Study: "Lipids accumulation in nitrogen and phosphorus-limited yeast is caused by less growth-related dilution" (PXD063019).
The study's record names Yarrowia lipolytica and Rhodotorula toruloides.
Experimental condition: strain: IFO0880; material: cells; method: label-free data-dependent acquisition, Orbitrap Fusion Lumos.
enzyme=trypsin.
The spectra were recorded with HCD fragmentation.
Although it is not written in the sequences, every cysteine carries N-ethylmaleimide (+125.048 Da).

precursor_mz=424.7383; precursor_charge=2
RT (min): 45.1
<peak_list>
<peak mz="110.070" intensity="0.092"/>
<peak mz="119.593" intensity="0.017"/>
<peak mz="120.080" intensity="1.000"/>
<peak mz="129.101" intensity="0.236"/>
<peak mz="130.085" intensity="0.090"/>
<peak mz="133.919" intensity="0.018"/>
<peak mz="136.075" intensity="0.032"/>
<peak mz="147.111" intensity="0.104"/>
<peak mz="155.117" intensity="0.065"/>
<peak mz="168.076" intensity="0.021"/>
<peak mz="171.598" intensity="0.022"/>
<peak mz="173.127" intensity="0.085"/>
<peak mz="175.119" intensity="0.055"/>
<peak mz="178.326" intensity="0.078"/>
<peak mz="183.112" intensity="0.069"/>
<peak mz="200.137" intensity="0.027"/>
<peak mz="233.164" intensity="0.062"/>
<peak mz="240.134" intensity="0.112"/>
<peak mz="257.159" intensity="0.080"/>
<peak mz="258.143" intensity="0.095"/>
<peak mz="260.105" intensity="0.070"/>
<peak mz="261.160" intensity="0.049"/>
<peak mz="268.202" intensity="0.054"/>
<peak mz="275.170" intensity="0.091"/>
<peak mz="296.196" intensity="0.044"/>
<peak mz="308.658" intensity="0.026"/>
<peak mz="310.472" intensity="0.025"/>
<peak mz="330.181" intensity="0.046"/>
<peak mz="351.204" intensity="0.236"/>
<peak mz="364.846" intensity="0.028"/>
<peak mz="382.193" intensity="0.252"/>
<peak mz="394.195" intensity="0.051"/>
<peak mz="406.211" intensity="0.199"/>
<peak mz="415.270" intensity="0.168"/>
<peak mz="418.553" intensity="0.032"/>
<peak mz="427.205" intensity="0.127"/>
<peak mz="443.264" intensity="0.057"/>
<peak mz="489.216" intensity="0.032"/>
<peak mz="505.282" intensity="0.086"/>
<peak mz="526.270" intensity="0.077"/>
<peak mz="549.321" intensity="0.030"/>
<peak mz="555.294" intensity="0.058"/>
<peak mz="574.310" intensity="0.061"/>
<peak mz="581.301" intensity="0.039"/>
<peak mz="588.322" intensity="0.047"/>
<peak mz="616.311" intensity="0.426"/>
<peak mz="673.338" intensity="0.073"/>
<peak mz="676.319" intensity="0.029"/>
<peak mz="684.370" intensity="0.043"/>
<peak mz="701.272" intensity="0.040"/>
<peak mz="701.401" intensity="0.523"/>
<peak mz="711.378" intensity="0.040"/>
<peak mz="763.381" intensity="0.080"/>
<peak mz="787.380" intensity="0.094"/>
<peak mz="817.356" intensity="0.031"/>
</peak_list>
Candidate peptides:
* FLT(-h2o)VMQK (90%)
PTMs: dehydration on T3 | Molecular formula: C40H65N9O9S | Monoisotopic mass: 847.4626 Da | Matched intensity: 61% | Bond coverage: 6 of 6 | Neutral mass: 847.462 Da | Residues the ladder does not order: none
Interpreted peaks:
y1: 147.111
y2: 275.170
y3: 406.211
y4: 505.282
y5: 588.322
y6: 701.401
y6 2+: 351.204
b2: 261.160
b4: 443.264
b5: 574.310
y1-H2O: 129.101
y1-NH3: 130.085
y2-H2O: 257.159
y2-NH3: 258.143
y6-NH3: 684.370
a2: 233.164
a4: 415.270
int T(-h2o)V-CO: 155.117
int T(-h2o)V: 183.112
int MQ: 260.105
int LT(-h2o)V: 296.196
imm. F: 120.080